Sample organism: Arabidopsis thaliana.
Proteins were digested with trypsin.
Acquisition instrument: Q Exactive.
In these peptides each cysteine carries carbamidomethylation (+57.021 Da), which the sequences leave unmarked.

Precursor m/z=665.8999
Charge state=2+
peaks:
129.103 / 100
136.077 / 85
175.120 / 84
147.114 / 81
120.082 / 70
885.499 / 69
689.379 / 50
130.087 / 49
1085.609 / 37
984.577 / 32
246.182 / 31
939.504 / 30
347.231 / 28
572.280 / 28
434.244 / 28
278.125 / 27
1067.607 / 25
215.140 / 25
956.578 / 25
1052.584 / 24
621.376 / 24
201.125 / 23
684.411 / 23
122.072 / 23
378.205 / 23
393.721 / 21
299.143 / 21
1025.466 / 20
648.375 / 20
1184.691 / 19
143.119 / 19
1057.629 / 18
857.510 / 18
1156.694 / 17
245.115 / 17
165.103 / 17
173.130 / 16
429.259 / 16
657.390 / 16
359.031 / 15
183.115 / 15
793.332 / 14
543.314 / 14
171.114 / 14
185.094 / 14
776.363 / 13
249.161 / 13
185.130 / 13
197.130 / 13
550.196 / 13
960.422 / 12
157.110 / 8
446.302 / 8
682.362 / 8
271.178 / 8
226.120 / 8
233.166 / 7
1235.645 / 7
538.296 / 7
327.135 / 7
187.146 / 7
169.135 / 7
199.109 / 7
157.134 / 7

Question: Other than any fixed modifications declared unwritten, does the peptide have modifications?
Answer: None to report.

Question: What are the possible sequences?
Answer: RQIFSGPVVTVK (very strong)

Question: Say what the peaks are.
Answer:
imm(F)	120.082
y1-H2O	129.103
y1-NH3	130.087
y1	147.114
y2	246.182
y3	347.231
b7^2	393.721
b8-H2O^2	434.244
y4	446.302
b10^2	543.314
precursor-NH3^2	657.390
b6	689.379
a8	857.510
b8	885.499
a9	956.578
b9	984.577
a10	1057.629
b10-H2O	1067.607
b10	1085.609
y11-H2O	1156.694
b11	1184.691

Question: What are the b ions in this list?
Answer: b6, b7, b8, b9, b10 and b11.

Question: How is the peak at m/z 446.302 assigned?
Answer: Assignment for m/z 446.302: y4, i.e. the last 4 residues (VTVK), charge 1+.

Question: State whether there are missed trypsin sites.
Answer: Cleavage was missed after R1, for a total of 1.

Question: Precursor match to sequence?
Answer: The calculated m/z is 665.8957, so the error is +6.3 ppm.